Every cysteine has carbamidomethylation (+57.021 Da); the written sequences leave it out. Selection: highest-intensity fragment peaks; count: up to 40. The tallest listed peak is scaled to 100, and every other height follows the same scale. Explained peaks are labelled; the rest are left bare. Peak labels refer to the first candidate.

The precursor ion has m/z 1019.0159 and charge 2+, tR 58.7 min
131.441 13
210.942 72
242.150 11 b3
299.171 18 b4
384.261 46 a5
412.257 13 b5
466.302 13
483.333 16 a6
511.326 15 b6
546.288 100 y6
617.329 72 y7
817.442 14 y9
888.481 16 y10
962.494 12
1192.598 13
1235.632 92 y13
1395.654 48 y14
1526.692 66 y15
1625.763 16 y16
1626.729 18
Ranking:
1. GLAGLVMCPSYATVAPTGGSK (prob. 0.99)
PTMs: only the fixed ones; Chemical formula: C88H145N23O28S2; Monoisotopic mass: 2036.0071 Da; Precursor mass error: +5.0 ppm; Intensity explained: 79%; Backbone bonds with an ion: 10 of 20; Protein match: Malate/L-lactate dehydrogenase family protein (BruAb2_0939, F8WJV0); Neutral mass: 2036.017 Da; Residues the ladder does not order: G1-A3, P9-Y11, T13-V14, P16-K21

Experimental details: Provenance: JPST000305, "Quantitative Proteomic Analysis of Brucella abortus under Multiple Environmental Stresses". Species: Brucella abortus. Sample details: strain: 104-M; material: cells. Peptides were produced with trypsin as the protease. Note that the instrument was Q Exactive.